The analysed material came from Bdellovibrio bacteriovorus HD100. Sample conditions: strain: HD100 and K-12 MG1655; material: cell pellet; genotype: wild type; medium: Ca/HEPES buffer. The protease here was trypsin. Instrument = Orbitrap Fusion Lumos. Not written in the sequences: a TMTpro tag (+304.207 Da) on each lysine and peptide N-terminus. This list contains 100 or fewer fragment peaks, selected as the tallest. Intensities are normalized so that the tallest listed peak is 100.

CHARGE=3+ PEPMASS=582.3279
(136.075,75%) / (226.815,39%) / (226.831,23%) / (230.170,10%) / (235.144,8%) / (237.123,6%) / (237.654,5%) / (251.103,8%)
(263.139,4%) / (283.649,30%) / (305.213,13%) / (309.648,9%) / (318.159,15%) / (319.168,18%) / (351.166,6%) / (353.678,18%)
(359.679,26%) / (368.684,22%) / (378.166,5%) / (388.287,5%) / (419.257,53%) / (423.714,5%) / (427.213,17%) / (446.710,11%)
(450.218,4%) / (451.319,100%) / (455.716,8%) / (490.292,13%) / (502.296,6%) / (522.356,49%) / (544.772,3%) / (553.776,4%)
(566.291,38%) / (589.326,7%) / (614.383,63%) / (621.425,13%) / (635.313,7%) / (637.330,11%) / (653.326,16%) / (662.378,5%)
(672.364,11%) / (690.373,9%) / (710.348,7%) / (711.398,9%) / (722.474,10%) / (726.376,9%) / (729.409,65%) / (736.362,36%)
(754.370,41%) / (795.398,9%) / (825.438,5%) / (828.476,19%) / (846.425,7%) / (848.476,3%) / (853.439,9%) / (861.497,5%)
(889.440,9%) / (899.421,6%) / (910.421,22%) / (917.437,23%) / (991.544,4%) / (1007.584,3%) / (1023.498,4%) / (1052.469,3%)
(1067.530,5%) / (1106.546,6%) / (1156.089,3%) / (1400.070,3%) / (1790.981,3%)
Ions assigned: 451.319 -> y1 | 522.356 -> y2 | 621.425 -> y3 | 722.474 -> y4 | 490.292 -> b2 | 637.330 -> b3 | 795.398 -> b5 | 910.421 -> b6 | 1023.498 -> b7 | 846.425 -> b6-64 | 1106.546 -> b8-18 | 305.213 -> whole tag
Candidate: GQM(ox)SADLTVAK (confidence 0.99)
Error: -3.9 ppm
Intensity explained: 23%
Backbone bonds with an ion: 8 of 10
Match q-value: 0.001
Taxon: Bdellovibrio bacteriovorus
Measured neutral mass: 1743.962 Da
Probable second peptide in the scan: NM(ox)STYVDYK (3+, m/z 582.31): 566.291 -> b2 | 614.383 -> y2 | 653.326 -> b3 | 729.409 -> y3 | 754.370 -> b4 | 828.476 -> y4 | 917.437 -> b5 | 991.544 -> y5